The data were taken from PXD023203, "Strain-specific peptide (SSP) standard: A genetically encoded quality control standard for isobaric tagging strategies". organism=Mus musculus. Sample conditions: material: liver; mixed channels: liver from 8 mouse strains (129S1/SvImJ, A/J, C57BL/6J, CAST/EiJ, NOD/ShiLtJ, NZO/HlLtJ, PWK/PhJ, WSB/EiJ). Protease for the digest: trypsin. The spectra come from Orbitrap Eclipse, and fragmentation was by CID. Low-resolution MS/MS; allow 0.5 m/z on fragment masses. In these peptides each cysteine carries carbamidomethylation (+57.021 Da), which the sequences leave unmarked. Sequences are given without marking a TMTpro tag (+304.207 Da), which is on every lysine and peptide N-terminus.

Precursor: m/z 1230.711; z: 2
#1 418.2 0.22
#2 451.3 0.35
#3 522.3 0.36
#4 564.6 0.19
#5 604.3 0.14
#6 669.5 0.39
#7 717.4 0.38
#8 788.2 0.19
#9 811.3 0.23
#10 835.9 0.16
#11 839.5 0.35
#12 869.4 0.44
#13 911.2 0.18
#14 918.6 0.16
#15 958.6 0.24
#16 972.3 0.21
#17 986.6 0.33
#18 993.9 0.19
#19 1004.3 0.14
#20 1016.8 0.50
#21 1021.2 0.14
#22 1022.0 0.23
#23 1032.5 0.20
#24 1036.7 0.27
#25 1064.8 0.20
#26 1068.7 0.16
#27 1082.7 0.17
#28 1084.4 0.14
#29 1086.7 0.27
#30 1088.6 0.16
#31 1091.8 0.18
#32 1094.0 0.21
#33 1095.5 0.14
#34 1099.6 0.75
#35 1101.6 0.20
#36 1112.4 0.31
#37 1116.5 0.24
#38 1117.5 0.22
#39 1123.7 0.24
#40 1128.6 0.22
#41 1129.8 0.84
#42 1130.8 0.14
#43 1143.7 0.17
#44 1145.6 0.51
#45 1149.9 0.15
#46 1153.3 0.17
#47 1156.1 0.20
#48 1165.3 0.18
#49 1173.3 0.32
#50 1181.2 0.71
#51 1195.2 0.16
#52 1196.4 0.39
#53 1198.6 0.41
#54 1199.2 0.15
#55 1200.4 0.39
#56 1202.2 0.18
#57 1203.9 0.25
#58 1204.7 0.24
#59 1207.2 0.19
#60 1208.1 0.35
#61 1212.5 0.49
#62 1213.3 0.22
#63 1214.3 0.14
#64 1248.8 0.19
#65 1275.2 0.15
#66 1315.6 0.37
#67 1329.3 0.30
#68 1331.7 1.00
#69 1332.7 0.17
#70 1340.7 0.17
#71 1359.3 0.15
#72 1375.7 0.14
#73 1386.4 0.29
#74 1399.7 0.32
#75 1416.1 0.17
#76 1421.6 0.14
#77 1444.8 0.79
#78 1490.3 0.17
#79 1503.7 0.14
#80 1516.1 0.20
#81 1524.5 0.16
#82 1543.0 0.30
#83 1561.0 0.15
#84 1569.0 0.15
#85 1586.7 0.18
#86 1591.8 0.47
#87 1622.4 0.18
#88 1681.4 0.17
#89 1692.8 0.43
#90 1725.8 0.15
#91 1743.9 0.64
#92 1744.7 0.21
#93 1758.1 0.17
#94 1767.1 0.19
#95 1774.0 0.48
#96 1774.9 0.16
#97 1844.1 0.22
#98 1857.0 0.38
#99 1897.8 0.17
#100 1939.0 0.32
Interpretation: IWISNGGLADIFTVFAK
Estimated confidence: high
Elemental formula: C105[13C]14H184N22[15N]4O29
Cleavages seen: 13 of 16
From protein: Very long-chain specific acyl-CoA dehydrogenase, mitochondrial (Acadvl, P50544)
Species: Mus musculus
Neutral mass: 2459.407 Da
Residues whose order the peaks leave open: S4-N5, A9-D10
Ions assigned: b1 at 418.2, y1 at 451.3, y2 at 522.3, b2 at 604.3, y3 at 669.5, b3 at 717.4, y5 at 869.4, b5 at 918.6, b6-NH3 at 958.6, y16²⁺ at 1022.0, b7 at 1032.5, b8-NH3 at 1128.6, y7 at 1129.8, y7 M+1 at 1130.8, b8 at 1145.6, y9 at 1315.6, b10 at 1331.7, b10 M+1 at 1332.7, b11 at 1444.8, y12 at 1543.0, b12 at 1591.8, b13 at 1692.8, y14 at 1743.9, y14 M+1 at 1744.7, y15 at 1857.0, b15 at 1939.0